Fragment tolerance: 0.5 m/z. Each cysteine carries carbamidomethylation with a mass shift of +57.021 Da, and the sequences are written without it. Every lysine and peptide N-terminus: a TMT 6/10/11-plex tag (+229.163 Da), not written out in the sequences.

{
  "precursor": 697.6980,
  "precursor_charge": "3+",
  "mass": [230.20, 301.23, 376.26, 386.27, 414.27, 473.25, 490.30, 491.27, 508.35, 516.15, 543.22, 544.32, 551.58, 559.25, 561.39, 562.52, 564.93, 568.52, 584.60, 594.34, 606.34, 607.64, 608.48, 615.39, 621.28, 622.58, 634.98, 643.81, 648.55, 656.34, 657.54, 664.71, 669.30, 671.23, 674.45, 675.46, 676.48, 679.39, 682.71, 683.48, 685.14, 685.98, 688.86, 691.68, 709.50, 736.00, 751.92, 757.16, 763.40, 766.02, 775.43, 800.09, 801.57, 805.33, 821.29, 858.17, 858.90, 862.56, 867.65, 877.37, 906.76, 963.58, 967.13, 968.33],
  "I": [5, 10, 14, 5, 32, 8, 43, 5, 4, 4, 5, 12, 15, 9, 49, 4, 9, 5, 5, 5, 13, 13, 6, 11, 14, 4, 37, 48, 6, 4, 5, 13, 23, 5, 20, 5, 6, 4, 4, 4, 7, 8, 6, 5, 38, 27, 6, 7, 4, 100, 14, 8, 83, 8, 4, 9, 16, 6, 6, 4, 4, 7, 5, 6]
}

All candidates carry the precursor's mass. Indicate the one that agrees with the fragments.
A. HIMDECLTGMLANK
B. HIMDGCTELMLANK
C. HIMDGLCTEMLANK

Candidate A: HIMDECLTGMLANK.

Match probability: 99%
Peak assignments:
y1: 376.26
y2: 490.30
y2 isotope: 491.27
y3-17: 544.32
y3: 561.39
y3 isotope: 562.52
b7(2+): 564.93
b8-18(2+): 606.34
b8(2+): 615.39
b9-18(2+): 634.98
b9(2+): 643.81
y4: 674.45
y4 isotope: 675.46
y10(2+): 683.48
b10(2+): 709.50
b11(2+): 766.02
b12(2+): 801.57
b13(2+): 858.90
y6: 862.56
y7: 963.58